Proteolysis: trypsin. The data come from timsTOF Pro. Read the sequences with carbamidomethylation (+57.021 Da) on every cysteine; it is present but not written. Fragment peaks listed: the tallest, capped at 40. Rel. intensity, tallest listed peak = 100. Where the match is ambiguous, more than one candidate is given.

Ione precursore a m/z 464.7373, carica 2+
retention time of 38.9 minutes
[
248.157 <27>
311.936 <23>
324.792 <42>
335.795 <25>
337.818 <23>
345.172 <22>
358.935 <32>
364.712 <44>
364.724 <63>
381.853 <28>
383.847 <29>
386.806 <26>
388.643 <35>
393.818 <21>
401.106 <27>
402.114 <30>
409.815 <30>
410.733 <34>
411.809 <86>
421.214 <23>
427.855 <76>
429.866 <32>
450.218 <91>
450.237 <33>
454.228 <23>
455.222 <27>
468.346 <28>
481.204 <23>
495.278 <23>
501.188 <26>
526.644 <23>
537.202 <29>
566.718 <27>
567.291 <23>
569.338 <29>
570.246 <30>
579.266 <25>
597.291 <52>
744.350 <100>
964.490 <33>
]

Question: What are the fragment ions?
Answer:
m/z 248.157: y2
m/z 450.218: y4
m/z 597.291: y5
m/z 744.350: y6
m/z 345.172: y3-H2O
m/z 579.266: y5-H2O

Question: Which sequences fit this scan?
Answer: {"AIFFSDTK": 0.98}